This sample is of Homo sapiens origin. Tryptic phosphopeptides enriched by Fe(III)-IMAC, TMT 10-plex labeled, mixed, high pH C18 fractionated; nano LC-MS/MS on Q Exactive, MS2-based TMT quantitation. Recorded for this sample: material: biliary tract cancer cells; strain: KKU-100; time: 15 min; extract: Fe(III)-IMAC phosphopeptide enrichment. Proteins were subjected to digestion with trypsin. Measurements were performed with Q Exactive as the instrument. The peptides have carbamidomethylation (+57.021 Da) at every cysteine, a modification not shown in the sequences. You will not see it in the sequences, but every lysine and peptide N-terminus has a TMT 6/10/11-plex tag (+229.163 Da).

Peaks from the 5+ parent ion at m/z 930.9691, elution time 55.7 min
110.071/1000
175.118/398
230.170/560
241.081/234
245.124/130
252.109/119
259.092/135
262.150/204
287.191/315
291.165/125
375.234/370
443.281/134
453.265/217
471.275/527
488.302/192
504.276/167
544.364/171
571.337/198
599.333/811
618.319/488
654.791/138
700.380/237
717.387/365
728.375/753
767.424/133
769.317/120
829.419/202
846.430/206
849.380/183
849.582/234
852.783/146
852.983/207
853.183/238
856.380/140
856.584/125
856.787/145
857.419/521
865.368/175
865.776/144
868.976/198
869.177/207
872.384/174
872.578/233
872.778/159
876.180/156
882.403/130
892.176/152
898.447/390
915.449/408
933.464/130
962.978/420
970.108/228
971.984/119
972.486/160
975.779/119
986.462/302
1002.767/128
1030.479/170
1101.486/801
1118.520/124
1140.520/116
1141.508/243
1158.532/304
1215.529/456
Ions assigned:
mz,ion
110.071,immonium H
599.333,b4
1101.486,b8
728.375,b5
230.170,whole tag
471.275,b3
857.419,b6
618.319,y5
1215.529,b9
915.449,y8-H3PO4
175.118,y1
375.234,y3
717.387,y6
287.191,b1
1158.532,y10-H3PO4
986.462,b7
700.380,a5
241.081,int(EE-H2O)
453.265,b3-H2O
846.430,y7
262.150,y2
829.419,a6
571.337,a4
1030.479,y9-H3PO4
504.276,y4
259.092,int(EE)
443.281,a3
245.124,y2-NH3
252.109,int(NH)
Assignment: GPSQEEEDNHS(+79.97)DEEDRAS(+79.97)EPKS(+79.97)QDQDS(+79.97)EVNELSR
Posterior probability: 85%
Monoisotopic mass: 4649.8037 Da | Error: +1.2 ppm | Cleavages seen: 15 of 33 | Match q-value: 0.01 | Protein match: Zinc finger CCCH domain-containing protein 18 (ZC3H18, Q86VM9) | Residues: 57-90